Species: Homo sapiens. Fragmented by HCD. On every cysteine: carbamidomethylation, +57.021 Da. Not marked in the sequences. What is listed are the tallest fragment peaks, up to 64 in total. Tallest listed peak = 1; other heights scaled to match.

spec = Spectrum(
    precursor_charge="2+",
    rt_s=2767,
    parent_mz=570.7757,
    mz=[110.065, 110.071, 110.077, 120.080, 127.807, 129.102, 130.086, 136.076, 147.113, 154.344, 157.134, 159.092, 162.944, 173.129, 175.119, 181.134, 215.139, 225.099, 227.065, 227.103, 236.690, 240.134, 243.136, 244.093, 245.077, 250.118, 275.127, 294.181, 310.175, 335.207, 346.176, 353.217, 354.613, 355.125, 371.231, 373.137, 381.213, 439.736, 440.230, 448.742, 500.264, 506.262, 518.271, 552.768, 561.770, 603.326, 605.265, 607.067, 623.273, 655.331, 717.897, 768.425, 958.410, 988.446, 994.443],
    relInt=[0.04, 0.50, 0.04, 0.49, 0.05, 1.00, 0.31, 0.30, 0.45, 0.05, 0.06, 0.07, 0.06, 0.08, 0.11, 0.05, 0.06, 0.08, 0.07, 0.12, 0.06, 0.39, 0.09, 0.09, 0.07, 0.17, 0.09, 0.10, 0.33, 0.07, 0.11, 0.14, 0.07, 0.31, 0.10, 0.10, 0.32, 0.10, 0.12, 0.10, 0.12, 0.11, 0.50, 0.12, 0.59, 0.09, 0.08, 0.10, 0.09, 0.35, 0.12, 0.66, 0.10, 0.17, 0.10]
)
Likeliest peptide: EDQLHHSFK
Match probability: 0.99
Could also be: none found
Modified residues: none
Precursor error: +0.8 ppm
Intensity explained: 68%
Ion assignments:
ion	m/z
y1+	147.113
y2+	294.181
y3+	381.213
y4+	518.271
y5+	655.331
y6+	768.425
y7++	448.742
y8++	506.262
b2+	245.077
b3+	373.137
b5+	623.273
b8+	994.443
y1-H2O+	129.102
y1-NH3+	130.086
y4-H2O+	500.264
y7-H2O++	439.736
y7-NH3++	440.230
b2-H2O+	227.065
b3-H2O+	355.125
b5-H2O+	605.265
precursor-H2O++	561.770
internal-HS	225.099
internal-DQ	244.093
internal-HH	275.127
immonium H	110.071
immonium F	120.080